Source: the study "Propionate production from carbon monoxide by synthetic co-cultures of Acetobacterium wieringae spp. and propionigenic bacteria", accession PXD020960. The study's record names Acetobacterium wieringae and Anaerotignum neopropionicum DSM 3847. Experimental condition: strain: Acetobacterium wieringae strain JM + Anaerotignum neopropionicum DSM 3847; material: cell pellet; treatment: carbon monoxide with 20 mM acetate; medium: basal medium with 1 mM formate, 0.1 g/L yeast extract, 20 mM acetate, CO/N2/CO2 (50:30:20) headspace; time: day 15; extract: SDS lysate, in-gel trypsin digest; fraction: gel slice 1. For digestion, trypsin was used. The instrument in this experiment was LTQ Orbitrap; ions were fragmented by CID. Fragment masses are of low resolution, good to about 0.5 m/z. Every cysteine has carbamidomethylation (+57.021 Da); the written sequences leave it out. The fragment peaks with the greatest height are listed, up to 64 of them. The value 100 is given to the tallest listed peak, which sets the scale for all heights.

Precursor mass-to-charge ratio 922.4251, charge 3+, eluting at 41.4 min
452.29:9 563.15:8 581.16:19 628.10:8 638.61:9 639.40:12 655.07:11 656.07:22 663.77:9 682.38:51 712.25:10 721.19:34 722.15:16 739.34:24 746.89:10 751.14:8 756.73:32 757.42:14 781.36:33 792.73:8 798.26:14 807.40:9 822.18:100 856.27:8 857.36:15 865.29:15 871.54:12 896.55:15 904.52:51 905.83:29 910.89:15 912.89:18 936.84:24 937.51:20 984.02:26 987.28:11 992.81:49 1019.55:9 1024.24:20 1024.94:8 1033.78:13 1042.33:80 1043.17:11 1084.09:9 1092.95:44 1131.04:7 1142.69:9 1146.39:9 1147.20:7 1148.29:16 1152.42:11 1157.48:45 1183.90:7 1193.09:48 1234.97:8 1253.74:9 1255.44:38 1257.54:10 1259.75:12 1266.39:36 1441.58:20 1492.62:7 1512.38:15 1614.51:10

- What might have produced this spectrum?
  AGWVEHDAM(ox)EIWATQSGVVTEAM(ox)SK, 0.98

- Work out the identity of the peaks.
  452.29 [y4] | 581.16 [y5] | 682.38 [y6] | 712.25 [b12-H2O(2+)] | 721.19 [b12(2+)] | 746.89 [y14-H2O(2+)] | 756.73 [b13(2+)] | 781.36 [y7] | 807.40 [b14(2+)] | 871.54 [b15(2+)] | 905.83 [b16-H2O(2+)] | 937.51 [y9] | 984.02 [b18-H2O(2+)] | 992.81 [b18(2+)] | 1024.24 [y10] | 1042.33 [b19(2+)] | 1084.09 [b20-H2O(2+)] | 1092.95 [b20(2+)] | 1152.42 [y11] | 1157.48 [b21(2+)] | 1183.90 [b22-H2O(2+)] | 1193.09 [b22(2+)] | 1253.74 [y12] | 1255.44 [b11] | 1257.54 [b23-H2O(2+)] | 1266.39 [b23(2+)] | 1441.58 [b12] | 1492.62 [y14-H2O]

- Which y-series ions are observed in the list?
  y4, y5, y6, y7, y9, y10, y11 and y12.

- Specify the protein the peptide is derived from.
  Glycerol kinase (glpK_1, A0A1F2PKB5, Acetobacterium wieringae), residues 41 to 65 (not unique: other genes encoding it, 1).

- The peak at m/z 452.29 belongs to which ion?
  The signal at m/z 452.29 is annotated y4: the last 4 residues (AMSK), charge 1+.

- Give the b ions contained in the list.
  b11, b12, b13, b14, b15, b18, b19, b20, b21, b22 and b23.